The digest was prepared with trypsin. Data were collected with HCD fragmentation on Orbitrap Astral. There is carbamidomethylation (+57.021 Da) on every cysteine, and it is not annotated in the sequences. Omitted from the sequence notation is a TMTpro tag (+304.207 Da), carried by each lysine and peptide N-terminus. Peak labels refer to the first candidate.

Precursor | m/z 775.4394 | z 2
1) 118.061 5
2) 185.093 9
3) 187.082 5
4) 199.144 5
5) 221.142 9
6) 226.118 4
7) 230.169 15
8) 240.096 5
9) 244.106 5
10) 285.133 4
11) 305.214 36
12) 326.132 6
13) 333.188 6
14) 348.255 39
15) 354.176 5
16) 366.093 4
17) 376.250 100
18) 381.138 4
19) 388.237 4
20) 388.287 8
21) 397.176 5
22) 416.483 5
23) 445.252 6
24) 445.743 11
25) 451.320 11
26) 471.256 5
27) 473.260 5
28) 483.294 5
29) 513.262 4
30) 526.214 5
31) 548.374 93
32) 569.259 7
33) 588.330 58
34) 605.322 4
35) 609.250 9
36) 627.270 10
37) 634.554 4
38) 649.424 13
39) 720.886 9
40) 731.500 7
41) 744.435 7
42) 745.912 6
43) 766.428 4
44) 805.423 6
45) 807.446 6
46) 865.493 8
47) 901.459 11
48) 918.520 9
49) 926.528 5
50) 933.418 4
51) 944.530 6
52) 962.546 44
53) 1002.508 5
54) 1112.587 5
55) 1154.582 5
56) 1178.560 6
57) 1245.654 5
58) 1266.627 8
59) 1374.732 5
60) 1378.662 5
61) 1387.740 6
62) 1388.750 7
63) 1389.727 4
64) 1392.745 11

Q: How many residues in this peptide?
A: Number of residues: 9.

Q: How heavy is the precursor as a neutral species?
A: It comes to 1548.864 Da, via (m/z − 1.00728) × 2.

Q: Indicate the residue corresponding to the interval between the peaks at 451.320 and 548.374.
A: The spacing of 97.054 matches proline (P), whose residue mass is 97.053.

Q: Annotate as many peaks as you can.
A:
  185.093 int. PS
  305.214 cleaved tag
  348.255 a1+
  376.250 b1+
  451.320 y1+
  473.260 y6-NH3++
  526.214 int. PDPSE
  548.374 y2+
  588.330 b3+
  649.424 y3+
  766.428 precursor-H2O++
  865.493 y5+
  901.459 b6+
  944.530 y6-H2O+
  962.546 y6+
  1002.508 b7+

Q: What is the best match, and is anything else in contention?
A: {"APDPSETPK": "firm, 99%"}

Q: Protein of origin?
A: Actin-binding LIM protein 1 (ABLIM1, O14639), residues 555 to 563.

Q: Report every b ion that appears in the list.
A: b1, b3, b6 and b7.

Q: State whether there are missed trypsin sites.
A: Count: 0.

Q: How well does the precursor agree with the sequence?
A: The error is -0.1 ppm relative to the theoretical m/z of 775.4395.